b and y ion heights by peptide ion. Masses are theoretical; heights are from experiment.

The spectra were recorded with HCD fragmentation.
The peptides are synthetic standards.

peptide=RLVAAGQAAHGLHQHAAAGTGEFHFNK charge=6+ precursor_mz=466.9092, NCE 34
131.081 <3> = y2^2
147.113 <22> = y1
256.171 <2> = b5^2
261.156 <16> = y2
270.192 <64> = b2
273.145 <9> = y4^2
346.679 <12> = y5^2
369.261 <94> = b3
408.224 <24> = y3
439.711 <7> = y7^2
440.298 <100> = b4
462.890 <5> = y13^3
490.235 <8> = y8^2
511.335 <14> = b5
518.746 <7> = y9^2
545.283 <23> = y4
554.265 <10> = y10^2
568.357 <7> = b6
589.783 <5> = y11^2
653.650 <6> = y18^3
692.352 <10> = y5
693.831 <5> = y13^2
786.381 <4> = y23^3
821.394 <4> = y6
826.390 <4> = y15^2
878.416 <11> = y7
911.443 <3> = y17^2
979.463 <4> = y8
1036.485 <7> = y9
1107.522 <5> = y10
1178.559 <4> = y11
1249.596 <3> = y12

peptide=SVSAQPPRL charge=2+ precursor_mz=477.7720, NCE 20
132.102 <1> = y1
187.108 <43> = b2
241.658 <1> = y4^2
274.140 <10> = b3
288.203 <1> = y2
305.687 <5> = y5^2
341.206 <1> = y6^2
345.177 <6> = b4
384.722 <16> = y7^2
412.225 <1> = b8^2
434.256 <2> = y8^2
473.235 <19> = b5
482.309 <100> = y4
570.288 <1> = b6
610.367 <18> = y5
667.341 <1> = b7
681.404 <10> = y6
768.436 <79> = y7

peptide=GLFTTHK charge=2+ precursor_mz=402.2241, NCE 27
147.113 <33> = y1
171.113 <28> = b2
284.172 <13> = y2
317.171 <29> = y5^2
385.219 <12> = y3
486.267 <38> = y4
633.336 <100> = y5

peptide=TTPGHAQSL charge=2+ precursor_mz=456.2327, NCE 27
110.071 <2> = imm H
132.102 <5> = y1
203.103 <37> = b2
219.134 <12> = y2
347.169 <2> = b7^2
355.185 <50> = y7^2
405.709 <2> = y8^2
418.230 <1> = y4
494.236 <1> = b5
555.289 <5> = y5
565.273 <1> = b6
612.310 <3> = y6
693.331 <3> = b7
709.363 <100> = y7
780.363 <1> = b8
810.410 <1> = y8

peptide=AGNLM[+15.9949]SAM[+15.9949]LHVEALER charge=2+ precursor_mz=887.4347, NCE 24
175.119 <62> = y1
243.109 <41> = b3
304.162 <22> = y2
356.193 <27> = b4
417.246 <26> = y3
488.283 <63> = y4
503.228 <29> = b5
590.260 <14> = b6
617.325 <86> = y5
636.324 <7> = y11^2
661.297 <9> = b7
709.842 <42> = y12^2
716.394 <63> = y6
766.384 <26> = y13^2
808.333 <11> = b8
851.916 <9> = y15^2
853.453 <100> = y7
921.417 <15> = b9
966.537 <47> = y8
1058.476 <27> = b10
1113.572 <37> = y9
1157.544 <31> = b11
1184.609 <27> = y10
1271.641 <70> = y11
1286.587 <23> = b12
1357.624 <11> = b13
1418.677 <23> = y12
1470.708 <8> = b14
1599.750 <18> = b15

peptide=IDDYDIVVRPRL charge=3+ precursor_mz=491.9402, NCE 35
132.102 <9> = y1
229.118 <16> = b2
320.716 <2> = y5^2
344.145 <2> = b3
370.250 <34> = y6^2
385.256 <12> = y3
426.793 <65> = y7^2
484.306 <13> = y8^2
507.209 <3> = b4
541.357 <3> = y4
565.838 <63> = y9^2
622.235 <6> = b5
623.351 <53> = y10^2
640.425 <4> = y5
671.859 <5> = b11^2
680.865 <100> = y11^2
739.494 <8> = y6
852.578 <2> = y7
967.605 <3> = y8

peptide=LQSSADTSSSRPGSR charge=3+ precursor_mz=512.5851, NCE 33
175.119 <2> = y1
242.150 <11> = b2
329.182 <2> = b3
416.225 <2> = y4
417.215 <2> = y8^2
467.739 <18> = y9^2
525.252 <8> = y10^2
560.765 <8> = b11^2
560.771 <8> = y11^2
604.287 <16> = y12^2
647.803 <100> = y13^2
703.326 <17> = b7
711.832 <9> = y14^2

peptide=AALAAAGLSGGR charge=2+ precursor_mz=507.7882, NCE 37
143.081 <32> = b2
175.119 <10> = y1
232.140 <2> = y2
256.166 <81> = b3
289.162 <11> = y3
309.172 <1> = y7^2
327.203 <26> = b4
344.690 <1> = y8^2
376.194 <27> = y4
398.240 <9> = b5
469.277 <1> = b6
489.278 <13> = y5
526.298 <1> = b7
546.299 <88> = y6
617.337 <87> = y7
688.374 <100> = y8
759.411 <77> = y9
872.495 <10> = y10
943.532 <1> = y11

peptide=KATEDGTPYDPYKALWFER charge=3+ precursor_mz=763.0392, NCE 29
175.119 <25> = y1
200.139 <17> = b2
301.187 <4> = b3
304.162 <6> = y2
352.167 <1> = b7^2
400.693 <2> = b8^2
430.230 <5> = b4
451.230 <15> = y3
475.266 <22> = y7^2
539.738 <2> = b10^2
545.257 <16> = b5
556.798 <8> = y8^2
588.264 <4> = b11^2
602.278 <5> = b6
605.324 <100> = y9^2
637.309 <36> = y4
662.838 <11> = y10^2
703.326 <46> = b7
744.370 <3> = y11^2
750.393 <39> = y5
769.362 <8> = b14^2
792.896 <52> = y12^2
821.430 <79> = y6
825.904 <2> = b15^2
843.420 <4> = y13^2
871.930 <16> = y14^2
929.444 <14> = y15^2
949.525 <36> = y7
963.442 <7> = b9
993.965 <8> = y16^2
1044.489 <25> = y17^2
1078.469 <49> = b10
1080.008 <17> = y18^2
1112.589 <13> = y8
1209.641 <29> = y9
1324.668 <5> = y10
1338.585 <4> = b12

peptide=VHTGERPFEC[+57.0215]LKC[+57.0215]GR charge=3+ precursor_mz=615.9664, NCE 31
175.119 <1> = y1
232.140 <1> = y2
237.135 <34> = b2
338.182 <4> = b3
340.677 <1> = b6^2
392.171 <1> = y3
397.194 <1> = y6^2
520.266 <2> = y4
583.776 <3> = y9^2
607.275 <2> = b10^2
633.350 <1> = y5
661.826 <2> = y10^2
726.348 <2> = y11^2
754.858 <24> = y12^2
793.381 <2> = y6
805.382 <100> = y13^2
873.912 <4> = y14^2
922.423 <1> = y7
1166.545 <2> = y9

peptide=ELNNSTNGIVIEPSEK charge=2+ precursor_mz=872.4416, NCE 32
147.113 <4> = y1
243.134 <6> = b2
276.155 <5> = y2
357.177 <5> = b3
363.187 <8> = y3
460.240 <100> = y4
471.220 <3> = b4
558.252 <3> = b5
589.283 <27> = y5
702.367 <21> = y6
773.342 <1> = b7
801.435 <31> = y7
830.364 <2> = b8
914.519 <5> = y8
943.448 <1> = b9
971.541 <14> = y9
1042.516 <1> = b10
1085.584 <11> = y10
1155.600 <1> = b11
1186.631 <12> = y11
1273.663 <8> = y12
1387.706 <4> = y13
1501.749 <2> = y14